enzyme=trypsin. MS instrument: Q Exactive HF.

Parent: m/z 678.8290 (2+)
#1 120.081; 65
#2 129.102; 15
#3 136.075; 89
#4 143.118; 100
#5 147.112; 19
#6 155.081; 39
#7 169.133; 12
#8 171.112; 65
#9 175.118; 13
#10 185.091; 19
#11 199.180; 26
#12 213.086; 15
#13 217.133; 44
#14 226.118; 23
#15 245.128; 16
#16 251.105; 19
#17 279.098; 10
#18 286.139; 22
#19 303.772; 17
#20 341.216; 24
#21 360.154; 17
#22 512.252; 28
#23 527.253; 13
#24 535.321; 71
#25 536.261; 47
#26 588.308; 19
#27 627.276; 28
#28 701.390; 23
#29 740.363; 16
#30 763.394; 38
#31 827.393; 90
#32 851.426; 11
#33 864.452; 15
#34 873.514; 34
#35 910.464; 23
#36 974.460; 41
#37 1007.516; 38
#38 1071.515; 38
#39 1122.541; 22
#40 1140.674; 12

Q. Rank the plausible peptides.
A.
1. GIDPFSLDM[Oxidation]FAK (prob. 0.99)

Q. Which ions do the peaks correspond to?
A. {"143.118": "a2", "827.393": "y7", "120.081": "F immonium", "171.112": "b2", "536.261": "y9²⁺", "217.133": "internal PF-CO", "974.460": "y8", "1071.515": "y9", "1007.516": "y9-CH4SO", "763.394": "y7-CH4SO", "627.276": "y5", "512.252": "y4", "910.464": "y8-CH4SO", "286.139": "b3", "1122.541": "y10-CH4SO", "147.112": "y1", "185.091": "internal DP-CO", "360.154": "internal DPF", "245.128": "internal PF", "740.363": "y6", "129.102": "y1-H2O", "213.086": "internal DP", "527.253": "y9-H2O²⁺"}